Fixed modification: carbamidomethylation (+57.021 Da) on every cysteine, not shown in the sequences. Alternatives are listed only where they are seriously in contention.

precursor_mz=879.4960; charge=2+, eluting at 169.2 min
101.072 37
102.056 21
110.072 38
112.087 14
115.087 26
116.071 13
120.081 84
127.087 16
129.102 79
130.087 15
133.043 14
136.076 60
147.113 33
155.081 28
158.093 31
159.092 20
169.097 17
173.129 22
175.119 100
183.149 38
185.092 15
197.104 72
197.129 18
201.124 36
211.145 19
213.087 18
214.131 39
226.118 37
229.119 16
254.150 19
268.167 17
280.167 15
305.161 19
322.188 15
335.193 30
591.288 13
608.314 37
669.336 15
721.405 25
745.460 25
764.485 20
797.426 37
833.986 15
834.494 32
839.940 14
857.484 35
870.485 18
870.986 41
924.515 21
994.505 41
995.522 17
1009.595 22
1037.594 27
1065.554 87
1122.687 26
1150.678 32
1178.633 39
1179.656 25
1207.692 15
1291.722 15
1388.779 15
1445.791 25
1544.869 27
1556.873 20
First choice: GRVGPLLACIIGTQFR (0.99)
Modified residues: only the fixed ones; Elemental formula: C78H132N24O20S; Calculated mass: 1756.9770 Da; Precursor error: +0.2 ppm; Share of listed intensity explained: 61%; Backbone bonds with an ion: 13 of 15; Protein's organism: Homo sapiens; Precursor neutral mass: 1756.977 Da; Stretches of unproven order: G1-R2, T13-Q14
Assignments: y(1)+ (175.119), y(9)+ (1065.554), F immonium (120.081), b(2)-NH3+ (197.104), y(8)+ (994.505), p-NH3++ (870.986), b(2)+ (214.131), y(10)+ (1178.633), internal PL-CO (183.149), y(5)+ (608.314), Q immonium (101.072), b(11)+ (1150.678), y(7)+ (834.494), y(1)-NH3+ (158.093), internal GP (155.081), b(10)+ (1037.594), y(14)+ (1544.869), a(11)+ (1122.687), y(6)+ (721.405), y(13)+ (1445.791), a(10)+ (1009.595), b(9)+ (924.515), b(8)+ (764.485), y(2)-NH3+ (305.161), internal PL (211.145), internal VGP (254.150), p-H2O++ (870.485), internal GPL (268.167), internal GP-CO (127.087), y(12)+ (1388.779), b(12)+ (1207.692), y(2)+ (322.188), y(11)+ (1291.722), C(cam) immonium (133.043), R-NH3 immonium (112.087), y(5)-NH3+ (591.288)

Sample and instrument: Organism of origin: Homo sapiens. Sample conditions: material: peripheral blood mononuclear cells; treatment: untreated control; extract: nuclear proteins; method: Q Exactive LC-MS/MS. Digestion was done with trypsin. Method used for fragmentation: HCD.